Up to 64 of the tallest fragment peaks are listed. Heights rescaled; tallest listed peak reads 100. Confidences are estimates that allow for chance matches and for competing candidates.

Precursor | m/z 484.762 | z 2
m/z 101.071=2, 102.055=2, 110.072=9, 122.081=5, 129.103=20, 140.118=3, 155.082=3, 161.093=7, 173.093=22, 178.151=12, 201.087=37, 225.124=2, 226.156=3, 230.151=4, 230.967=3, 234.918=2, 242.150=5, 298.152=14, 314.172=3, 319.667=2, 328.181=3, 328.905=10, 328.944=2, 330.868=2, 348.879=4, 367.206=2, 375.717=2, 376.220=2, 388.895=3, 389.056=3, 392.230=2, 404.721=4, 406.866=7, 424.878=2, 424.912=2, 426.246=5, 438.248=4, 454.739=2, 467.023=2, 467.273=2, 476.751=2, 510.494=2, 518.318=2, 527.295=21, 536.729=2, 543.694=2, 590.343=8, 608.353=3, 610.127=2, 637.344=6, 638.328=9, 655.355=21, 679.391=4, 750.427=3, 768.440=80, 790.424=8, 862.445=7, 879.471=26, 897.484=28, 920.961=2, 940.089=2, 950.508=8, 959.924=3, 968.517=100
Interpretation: AELQTKHAA (very high, 99%)
Elemental formula: C41H69N13O14; Calculated monoisotopic mass: 967.5087 Da; Intensity explained: 75%; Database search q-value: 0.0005; Stretches of unproven order: none
Annotated peaks:
968.517 parent
768.440 y7
201.087 b2
897.484 y8
879.471 b8
173.093 a2
655.355 y6
527.295 y5
298.152 y3
110.072 imm. H
638.328 y6-NH3
790.424 b7-H2O
161.093 y2
862.445 b8-NH3
637.344 y6-H2O
242.150 internal LQ
426.246 y4
404.721 b7 2+
230.151 internal TK
438.248 internal TKHA
314.172 b3
328.181 y6 2+
750.427 y7-H2O
319.667 y6-NH3 2+
101.071 imm. Q
102.055 imm. E
375.717 y7-H2O 2+

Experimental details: Biological source: Homo sapiens. The samples were not digested with a protease. The peptides were measured on Orbitrap Fusion Lumos.